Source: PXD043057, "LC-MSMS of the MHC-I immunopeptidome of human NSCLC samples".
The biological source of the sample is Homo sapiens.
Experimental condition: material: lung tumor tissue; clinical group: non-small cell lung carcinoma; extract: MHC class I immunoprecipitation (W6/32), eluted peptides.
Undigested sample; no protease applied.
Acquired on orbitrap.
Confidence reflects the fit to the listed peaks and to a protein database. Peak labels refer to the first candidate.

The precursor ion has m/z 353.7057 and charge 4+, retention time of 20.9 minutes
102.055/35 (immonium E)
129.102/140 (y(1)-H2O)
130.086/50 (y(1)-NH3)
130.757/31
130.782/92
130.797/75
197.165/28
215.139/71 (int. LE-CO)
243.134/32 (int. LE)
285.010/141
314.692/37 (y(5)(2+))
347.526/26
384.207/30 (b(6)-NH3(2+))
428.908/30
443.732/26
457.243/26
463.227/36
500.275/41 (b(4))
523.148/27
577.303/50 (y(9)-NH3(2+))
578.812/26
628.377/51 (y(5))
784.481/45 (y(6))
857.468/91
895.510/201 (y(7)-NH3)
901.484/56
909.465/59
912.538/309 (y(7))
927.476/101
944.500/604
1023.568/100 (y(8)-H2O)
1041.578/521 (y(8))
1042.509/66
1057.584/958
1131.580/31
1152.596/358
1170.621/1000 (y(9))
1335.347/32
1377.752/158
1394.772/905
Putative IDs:
1. KLEEQRPERVK (0.99)
Calculated mass: 1410.7943 Da; Bonds covered: 5 of 10; Neutral mass: 1410.794 Da